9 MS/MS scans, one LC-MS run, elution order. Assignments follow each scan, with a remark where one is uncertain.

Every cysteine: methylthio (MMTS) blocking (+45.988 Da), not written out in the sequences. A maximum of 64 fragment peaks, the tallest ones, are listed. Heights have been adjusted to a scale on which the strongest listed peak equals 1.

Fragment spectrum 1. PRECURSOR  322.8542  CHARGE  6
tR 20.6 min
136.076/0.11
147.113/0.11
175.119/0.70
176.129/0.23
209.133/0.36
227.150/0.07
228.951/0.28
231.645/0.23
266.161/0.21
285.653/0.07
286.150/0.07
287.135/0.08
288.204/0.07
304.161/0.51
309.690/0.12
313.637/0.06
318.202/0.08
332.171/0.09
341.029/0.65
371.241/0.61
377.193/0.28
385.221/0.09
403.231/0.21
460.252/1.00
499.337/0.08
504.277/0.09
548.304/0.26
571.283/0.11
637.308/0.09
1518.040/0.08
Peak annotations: no ion series assigned
Sequences that fit: no reliable match
Precursor neutral mass: 1931.082 Da

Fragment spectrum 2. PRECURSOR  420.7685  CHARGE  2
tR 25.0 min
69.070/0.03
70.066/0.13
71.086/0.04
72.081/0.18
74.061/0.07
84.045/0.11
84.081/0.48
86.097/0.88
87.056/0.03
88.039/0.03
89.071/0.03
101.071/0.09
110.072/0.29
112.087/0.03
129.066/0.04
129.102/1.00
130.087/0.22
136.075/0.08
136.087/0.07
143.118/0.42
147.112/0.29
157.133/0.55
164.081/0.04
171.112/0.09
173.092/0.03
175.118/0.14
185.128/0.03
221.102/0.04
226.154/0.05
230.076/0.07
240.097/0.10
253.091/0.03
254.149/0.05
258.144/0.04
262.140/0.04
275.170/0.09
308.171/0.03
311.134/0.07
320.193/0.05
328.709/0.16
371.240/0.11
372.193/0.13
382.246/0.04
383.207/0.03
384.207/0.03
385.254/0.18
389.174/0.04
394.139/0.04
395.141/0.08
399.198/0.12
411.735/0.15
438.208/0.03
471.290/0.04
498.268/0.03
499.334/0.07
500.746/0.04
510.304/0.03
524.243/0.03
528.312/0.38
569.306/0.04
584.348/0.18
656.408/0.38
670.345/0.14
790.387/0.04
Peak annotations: imm P 70.07; imm V 72.08; imm Q-NH3 84.05; imm K-NH3 84.08; imm L/I 86.10; imm Q 101.07; y1-H2O 129.10; y1-NH3 130.09; y1 147.11; a2 157.13; b2 185.13; GPV internal 254.15; y2-NH3 258.14; y2 275.17; y6-NH3++ 320.19; y6++ 328.71; KGPV internal 382.25; y7++ 385.25; y4 471.29; y5 528.31; y6 656.41
Sequences that fit:
#1 AIKGPVQK - 95%
Molecular formula: C38H69N11O10; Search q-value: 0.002; Protein: Translation initiation factor RLI1 (RLI1, Q03195); Precursor neutral mass: 839.522 Da

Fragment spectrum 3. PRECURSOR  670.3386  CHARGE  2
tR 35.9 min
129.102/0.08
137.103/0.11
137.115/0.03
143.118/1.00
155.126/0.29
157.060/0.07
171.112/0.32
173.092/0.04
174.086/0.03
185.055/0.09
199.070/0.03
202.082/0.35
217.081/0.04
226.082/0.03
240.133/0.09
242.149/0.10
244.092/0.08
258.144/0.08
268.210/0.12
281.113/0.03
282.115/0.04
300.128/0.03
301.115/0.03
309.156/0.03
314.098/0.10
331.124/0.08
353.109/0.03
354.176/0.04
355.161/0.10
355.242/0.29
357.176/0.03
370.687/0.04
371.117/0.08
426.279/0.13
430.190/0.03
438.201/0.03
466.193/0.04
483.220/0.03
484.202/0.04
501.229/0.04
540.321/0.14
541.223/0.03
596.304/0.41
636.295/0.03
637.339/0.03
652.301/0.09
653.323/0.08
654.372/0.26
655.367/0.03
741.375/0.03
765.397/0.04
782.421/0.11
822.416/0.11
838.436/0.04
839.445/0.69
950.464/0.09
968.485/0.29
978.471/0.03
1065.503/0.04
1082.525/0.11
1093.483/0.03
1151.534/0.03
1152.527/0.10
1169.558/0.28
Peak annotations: no ion series assigned
Sequences that fit: not identified
Precursor neutral mass: 1338.663 Da

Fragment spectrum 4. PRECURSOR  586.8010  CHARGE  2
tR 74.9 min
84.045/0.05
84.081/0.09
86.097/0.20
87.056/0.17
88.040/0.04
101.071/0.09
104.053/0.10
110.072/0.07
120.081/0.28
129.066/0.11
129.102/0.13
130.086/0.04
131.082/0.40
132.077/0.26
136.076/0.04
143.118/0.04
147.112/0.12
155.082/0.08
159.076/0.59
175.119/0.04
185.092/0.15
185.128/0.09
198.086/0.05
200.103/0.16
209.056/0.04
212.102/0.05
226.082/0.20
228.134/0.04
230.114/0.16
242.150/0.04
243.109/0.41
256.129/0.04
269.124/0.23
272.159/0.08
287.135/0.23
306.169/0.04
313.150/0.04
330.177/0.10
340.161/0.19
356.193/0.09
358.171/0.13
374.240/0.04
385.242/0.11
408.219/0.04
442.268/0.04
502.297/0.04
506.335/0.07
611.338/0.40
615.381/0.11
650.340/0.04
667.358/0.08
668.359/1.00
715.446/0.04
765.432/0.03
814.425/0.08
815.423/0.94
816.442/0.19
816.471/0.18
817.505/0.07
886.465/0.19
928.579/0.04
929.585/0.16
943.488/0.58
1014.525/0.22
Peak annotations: no ion series assigned
Sequences that fit: no confident match
Precursor neutral mass: 1171.587 Da

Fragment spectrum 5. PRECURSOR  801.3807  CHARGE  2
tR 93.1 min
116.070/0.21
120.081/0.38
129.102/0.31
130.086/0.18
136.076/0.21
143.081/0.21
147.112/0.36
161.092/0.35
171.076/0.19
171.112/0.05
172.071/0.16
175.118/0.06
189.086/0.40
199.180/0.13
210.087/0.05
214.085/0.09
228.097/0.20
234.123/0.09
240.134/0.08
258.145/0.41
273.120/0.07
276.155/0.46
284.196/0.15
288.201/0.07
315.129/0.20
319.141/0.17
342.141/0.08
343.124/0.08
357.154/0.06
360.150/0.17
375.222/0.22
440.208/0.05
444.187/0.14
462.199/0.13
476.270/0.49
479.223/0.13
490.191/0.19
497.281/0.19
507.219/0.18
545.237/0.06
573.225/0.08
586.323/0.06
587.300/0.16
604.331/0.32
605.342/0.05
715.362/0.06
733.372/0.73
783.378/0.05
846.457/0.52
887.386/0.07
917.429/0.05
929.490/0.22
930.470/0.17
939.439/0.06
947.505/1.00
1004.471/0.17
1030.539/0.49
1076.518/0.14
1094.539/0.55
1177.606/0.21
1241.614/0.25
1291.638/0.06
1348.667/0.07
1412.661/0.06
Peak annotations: no ion series assigned
Sequences that fit: unknown
Precursor neutral mass: 1600.747 Da

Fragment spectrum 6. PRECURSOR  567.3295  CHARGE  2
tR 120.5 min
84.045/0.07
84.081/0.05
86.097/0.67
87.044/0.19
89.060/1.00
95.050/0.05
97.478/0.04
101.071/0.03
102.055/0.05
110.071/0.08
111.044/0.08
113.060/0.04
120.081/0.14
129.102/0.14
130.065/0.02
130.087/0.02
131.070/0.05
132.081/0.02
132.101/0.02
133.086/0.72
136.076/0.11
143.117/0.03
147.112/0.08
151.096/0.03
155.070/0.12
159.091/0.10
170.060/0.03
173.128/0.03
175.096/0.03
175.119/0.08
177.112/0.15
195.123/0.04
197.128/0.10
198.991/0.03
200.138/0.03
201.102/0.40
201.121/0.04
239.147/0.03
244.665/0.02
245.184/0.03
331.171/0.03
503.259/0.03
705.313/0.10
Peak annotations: no ion series assigned
Sequences that fit: none found
Precursor neutral mass: 1132.644 Da

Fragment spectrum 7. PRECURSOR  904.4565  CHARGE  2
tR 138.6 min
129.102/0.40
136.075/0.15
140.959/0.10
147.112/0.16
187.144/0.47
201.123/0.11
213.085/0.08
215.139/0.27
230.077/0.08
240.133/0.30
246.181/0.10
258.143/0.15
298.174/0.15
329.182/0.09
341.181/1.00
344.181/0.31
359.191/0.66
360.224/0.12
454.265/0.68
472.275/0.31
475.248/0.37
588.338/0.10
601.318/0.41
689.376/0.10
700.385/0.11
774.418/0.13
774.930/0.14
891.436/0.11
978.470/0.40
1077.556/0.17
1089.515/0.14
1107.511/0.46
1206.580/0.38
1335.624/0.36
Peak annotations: no ion series assigned
Sequences that fit: no peptide assigned
Precursor neutral mass: 1806.898 Da

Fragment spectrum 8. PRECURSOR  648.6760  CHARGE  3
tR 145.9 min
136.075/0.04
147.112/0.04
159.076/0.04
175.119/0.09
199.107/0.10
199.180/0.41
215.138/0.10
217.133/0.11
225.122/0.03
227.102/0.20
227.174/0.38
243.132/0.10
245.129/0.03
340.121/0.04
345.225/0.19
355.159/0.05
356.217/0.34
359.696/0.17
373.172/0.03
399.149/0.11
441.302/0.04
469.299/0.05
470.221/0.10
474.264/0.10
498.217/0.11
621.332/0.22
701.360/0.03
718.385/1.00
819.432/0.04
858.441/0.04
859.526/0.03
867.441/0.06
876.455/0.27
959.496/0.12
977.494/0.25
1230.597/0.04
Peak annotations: no ion series assigned
Sequences that fit: unassigned
Precursor neutral mass: 1943.006 Da

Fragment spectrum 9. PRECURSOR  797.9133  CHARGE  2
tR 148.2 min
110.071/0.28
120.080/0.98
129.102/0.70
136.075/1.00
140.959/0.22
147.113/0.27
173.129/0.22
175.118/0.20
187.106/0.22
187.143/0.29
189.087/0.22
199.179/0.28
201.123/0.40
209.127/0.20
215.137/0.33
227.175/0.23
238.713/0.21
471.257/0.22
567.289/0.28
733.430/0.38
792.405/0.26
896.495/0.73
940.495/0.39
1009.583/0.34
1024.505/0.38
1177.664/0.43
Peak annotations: imm F 120.08; imm Y 136.08; y1 175.12; b2 189.09; LL-CO internal 199.18; LL internal 227.18; y6 733.43; y7 896.50; y8 1009.58; y10 1177.66
Sequences that fit:
#1 TSDNPALYFALLNR - 90%
Molecular formula: C72H111N19O22; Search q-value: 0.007; Protein: Protein MNE1 (MNE1, P24720); Precursor neutral mass: 1593.812 Da

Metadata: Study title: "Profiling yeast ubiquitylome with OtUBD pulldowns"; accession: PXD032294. Source species: Saccharomyces cerevisiae. Sample conditions: material: whole cell lysate, affinity pulldown eluate; medium: YPD; time: mid-exponential phase. Enzyme: trypsin. For these measurements the instrument was Q Exactive.